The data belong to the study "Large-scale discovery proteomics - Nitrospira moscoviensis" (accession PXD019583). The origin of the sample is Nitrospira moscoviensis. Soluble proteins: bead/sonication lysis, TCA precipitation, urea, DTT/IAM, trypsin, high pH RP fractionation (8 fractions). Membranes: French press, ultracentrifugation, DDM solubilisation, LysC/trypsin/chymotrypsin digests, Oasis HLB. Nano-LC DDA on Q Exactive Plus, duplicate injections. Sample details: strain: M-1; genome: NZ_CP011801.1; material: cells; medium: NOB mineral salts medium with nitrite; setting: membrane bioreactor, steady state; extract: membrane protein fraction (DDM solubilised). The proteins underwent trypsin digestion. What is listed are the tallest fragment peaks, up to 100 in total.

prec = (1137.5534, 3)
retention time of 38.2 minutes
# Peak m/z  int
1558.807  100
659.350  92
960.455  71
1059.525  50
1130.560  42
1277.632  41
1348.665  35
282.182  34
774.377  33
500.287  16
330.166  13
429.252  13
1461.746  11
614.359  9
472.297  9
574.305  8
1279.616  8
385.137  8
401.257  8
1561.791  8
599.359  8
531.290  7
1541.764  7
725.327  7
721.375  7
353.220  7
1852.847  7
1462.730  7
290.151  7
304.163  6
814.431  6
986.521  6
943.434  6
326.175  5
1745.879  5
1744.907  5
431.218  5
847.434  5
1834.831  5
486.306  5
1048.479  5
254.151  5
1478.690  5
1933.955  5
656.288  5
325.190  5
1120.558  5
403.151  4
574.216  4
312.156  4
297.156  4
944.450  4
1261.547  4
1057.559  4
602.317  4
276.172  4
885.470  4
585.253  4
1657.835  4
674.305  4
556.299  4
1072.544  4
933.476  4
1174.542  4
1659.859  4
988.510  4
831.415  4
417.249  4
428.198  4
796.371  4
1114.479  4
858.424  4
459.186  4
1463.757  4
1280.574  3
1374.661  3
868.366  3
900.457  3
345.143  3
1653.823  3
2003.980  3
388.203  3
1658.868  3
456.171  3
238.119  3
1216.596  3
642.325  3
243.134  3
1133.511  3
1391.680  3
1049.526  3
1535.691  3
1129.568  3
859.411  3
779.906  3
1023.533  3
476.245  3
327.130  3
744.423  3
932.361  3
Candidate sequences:
* SLETGDANDTQFKAGMSVPIAFAVWDGANIER	firm, 99%
Modified residues: none | Formula: C149H228N40O50S | Explained intensity: 71% | Bonds covered: 18 of 31 | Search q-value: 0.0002 | Protein match: Putative Nitrite oxidoreductase, membrane subunit (NITMOv2_3624, A0A0K2GGE5) | Protein positions: 271-302 | Species: Nitrospira moscoviensis | Precursor neutral mass: 3409.638 Da | Order not fixed by the main ion series: S1-E3, G5-A7, N8-A14, S17-V18, G27-A28, E31-R32
Peak labels:
y2	304.163
y3	417.249
y4	531.290
y6	659.350
y7	774.377
y8	960.455
y9	1059.525
y10	1130.560
y11	1277.632
y12	1348.665
y13	1461.746
y14	1558.807
y14++	779.906
y16	1744.907
b3	330.166
b4	431.218
b7	674.305
b14	1478.690
b15	1535.691
b18	1852.847
y6-NH3	642.325
y8-NH3	943.434
y14-NH3	1541.764
y20-H2O++	1057.559
b3-H2O	312.156
b6-H2O	585.253
b7-H2O	656.288
b11-H2O	1114.479
b12-H2O	1261.547
b18-H2O	1834.831
int(LE)	243.134
int(FK)	276.172
int(PIA)	282.182
int(AFA)	290.151
int(DTQ-H2O)	327.130
int(DTQ)	345.143
int(KAGM)	388.203
int(PIAF)	429.252
int(NDTQ)	459.186
int(PIAFA)	500.287
int(PIAFAV)	599.359